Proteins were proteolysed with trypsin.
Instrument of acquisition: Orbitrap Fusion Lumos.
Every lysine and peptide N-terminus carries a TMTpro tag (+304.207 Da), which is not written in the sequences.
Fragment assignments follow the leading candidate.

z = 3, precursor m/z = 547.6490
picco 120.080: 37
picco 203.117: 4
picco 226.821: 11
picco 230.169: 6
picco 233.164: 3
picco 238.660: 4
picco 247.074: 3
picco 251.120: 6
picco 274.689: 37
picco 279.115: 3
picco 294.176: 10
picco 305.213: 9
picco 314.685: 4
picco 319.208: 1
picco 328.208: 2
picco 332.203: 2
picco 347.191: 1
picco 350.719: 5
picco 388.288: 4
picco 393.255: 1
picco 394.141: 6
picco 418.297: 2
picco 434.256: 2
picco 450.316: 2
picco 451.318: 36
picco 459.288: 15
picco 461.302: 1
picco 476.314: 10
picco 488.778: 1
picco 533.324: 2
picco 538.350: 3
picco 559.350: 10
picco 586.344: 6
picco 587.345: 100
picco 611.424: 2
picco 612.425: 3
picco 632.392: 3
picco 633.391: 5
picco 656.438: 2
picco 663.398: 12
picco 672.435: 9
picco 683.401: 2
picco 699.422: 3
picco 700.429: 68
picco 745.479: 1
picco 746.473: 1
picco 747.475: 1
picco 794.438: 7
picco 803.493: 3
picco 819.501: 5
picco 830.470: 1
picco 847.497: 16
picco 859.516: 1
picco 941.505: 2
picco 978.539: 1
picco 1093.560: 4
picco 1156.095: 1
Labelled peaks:
587.35 b3+
700.43 b4+
120.08 imm F
274.69 y2++
451.32 y1+
847.50 b5+
459.29 b2+
663.40 y3+
559.35 a3+
672.44 a4+
305.21 tag ion
794.44 y4+
394.14 internal FMD
251.12 internal FM-CO
819.50 a5+
1093.56 b7+
247.07 internal MD
279.12 internal FM
683.40 b4-NH3+
941.51 y5+
332.20 y3++
830.47 b5-NH3+
978.54 b6+
Call: PGQLFMDPK
Confidence: confident
Mods: only the fixed ones; Formula: C63[13C]14H123N13[15N]4O19S; Mass error: -0.1 ppm; Bonds covered: 7 of 8; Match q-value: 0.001; Order taken from the database: P1-G2